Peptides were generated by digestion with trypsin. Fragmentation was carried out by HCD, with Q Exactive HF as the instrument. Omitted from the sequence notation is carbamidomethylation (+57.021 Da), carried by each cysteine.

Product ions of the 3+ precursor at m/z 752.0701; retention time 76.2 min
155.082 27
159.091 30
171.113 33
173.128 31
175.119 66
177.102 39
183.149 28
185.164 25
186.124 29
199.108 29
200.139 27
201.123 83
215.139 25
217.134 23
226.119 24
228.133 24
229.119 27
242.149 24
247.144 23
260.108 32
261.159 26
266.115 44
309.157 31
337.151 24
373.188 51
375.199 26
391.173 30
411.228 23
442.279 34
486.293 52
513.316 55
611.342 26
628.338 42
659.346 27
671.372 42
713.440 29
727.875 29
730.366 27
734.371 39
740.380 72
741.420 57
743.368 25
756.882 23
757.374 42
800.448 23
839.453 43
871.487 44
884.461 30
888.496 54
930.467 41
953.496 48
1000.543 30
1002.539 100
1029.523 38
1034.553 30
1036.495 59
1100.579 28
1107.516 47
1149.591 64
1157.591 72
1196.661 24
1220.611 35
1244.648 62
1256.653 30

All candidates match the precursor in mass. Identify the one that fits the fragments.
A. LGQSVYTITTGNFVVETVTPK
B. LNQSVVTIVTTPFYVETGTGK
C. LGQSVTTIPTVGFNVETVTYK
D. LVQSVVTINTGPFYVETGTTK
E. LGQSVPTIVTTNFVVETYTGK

C. Looking at matched b and y ions, we get 1 for A, 1 for B, 11 for C, 0 for D and 2 for E.

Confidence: 99%
Annotated peaks: y3 at 411.228, y5 at 611.342, y6 at 740.380, y7 at 839.453, y8 at 953.496, y9 at 1100.579, y10 at 1157.591, y11 at 1256.653, y13++ at 727.875, b2 at 171.113, b8 at 800.448